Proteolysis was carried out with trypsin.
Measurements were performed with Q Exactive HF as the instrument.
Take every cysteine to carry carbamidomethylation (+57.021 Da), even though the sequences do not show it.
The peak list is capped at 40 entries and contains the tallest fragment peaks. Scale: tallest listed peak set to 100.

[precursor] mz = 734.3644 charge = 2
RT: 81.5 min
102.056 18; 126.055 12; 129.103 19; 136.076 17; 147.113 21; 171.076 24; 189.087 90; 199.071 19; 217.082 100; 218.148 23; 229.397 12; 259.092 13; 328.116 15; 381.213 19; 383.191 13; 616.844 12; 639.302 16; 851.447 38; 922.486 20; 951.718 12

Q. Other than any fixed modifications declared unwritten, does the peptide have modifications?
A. The answer is no.

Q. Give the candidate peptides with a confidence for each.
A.
1. SEESLALVEEYAK (99%)

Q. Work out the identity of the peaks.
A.
147.113  y1
218.148  y2
381.213  y3
639.302  y5
851.447  y7
922.486  y8
217.082  b2
129.103  y1-H2O
199.071  b2-H2O
328.116  b3-H2O
189.087  a2
259.092  internal EE
102.056  E immonium
136.076  Y immonium

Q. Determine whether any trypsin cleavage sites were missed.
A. No missed sites.